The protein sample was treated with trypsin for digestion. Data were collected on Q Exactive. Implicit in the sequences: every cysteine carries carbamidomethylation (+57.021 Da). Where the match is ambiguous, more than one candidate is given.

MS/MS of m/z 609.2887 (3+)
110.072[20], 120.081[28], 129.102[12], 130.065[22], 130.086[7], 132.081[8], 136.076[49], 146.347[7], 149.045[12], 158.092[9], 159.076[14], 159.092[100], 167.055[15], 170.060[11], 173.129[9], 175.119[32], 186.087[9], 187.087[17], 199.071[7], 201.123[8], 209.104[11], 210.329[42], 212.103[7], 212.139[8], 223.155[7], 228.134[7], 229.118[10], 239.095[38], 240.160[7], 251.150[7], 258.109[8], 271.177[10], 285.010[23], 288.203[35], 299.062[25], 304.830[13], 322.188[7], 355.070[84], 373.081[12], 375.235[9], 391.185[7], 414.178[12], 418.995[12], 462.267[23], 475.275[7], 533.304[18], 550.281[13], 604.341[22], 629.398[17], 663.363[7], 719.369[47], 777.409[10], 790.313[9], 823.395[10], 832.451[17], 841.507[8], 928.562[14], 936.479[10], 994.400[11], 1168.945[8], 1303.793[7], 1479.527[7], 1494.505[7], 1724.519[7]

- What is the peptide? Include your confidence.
  ESGWQGYWIDAASSLR
How sure: very strong
Not ruled out: none in contention

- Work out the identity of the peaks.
  159.092 = imm(W), 136.076 = imm(Y), 719.369 = y7+, 288.203 = y2+, 175.119 = y1+, 462.267 = y4+, 604.341 = y6+, 533.304 = y5+, 832.451 = y8+, 994.400 = b8+, 271.177 = y2-NH3+, 158.092 = y1-NH3+, 790.313 = b7-H2O+, 375.235 = y3+, 258.109 = DAA internal, 199.071 = b2-H2O+

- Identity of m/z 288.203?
  m/z 288.203, ion y2+, the last 2 residues (LR), charge 1+.